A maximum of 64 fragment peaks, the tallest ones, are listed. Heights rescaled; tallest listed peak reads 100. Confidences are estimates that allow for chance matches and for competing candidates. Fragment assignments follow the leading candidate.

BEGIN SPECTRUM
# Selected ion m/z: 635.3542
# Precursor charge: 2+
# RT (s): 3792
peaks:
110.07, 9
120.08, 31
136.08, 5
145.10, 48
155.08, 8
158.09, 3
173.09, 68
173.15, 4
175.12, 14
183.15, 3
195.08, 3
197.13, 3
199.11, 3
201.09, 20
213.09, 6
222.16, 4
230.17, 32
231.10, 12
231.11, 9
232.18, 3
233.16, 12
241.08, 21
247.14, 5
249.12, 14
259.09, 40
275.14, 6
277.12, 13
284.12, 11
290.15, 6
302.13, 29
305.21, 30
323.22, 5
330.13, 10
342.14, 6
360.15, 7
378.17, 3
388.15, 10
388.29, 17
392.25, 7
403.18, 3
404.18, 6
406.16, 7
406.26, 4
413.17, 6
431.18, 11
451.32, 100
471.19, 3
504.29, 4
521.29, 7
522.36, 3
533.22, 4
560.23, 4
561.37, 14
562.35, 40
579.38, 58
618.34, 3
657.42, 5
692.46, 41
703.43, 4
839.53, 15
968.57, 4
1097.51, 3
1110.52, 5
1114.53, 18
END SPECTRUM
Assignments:
451.32 → y1
579.38 → y2
692.46 → y3
839.53 → y4
968.57 → y5
173.09 → b2
302.13 → b3
431.18 → b4
561.37 → y2-H2O
562.35 → y2-NH3
155.08 → b2-H2O
284.12 → b3-H2O
413.17 → b4-H2O
560.23 → b5-H2O
145.10 → a2
403.18 → a4
201.09 → int(AE)
231.10 → int(EE-CO)
241.08 → int(EE-H2O)
249.12 → int(EF-CO)
259.09 → int(EE)
277.12 → int(EF)
330.13 → int(AEE)
388.15 → int(EEF-H2O)
406.16 → int(EEF)
120.08 → immonium F
305.21 → whole tag
Interpretation: TAEEFLQK[TMTpro] 0.99
Formula: C51[13C]7H93N11[15N]2O18
Intensity explained: 73%
Cleavages seen: 6 of 7
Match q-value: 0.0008
Source protein: Scinderin (Scin, Q60604)
Protein positions: 312-319
Taxon: Mus musculus
Order not shown by the fragments: T1-A2

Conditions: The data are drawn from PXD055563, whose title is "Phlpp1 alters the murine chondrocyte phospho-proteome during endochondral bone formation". Source species: Mus musculus. Conditions of this sample: material: chondrocytes; extract: total protein (unenriched); fraction: 04. Peptides were generated by digestion with trypsin. For these measurements the instrument was Orbitrap Fusion Lumos.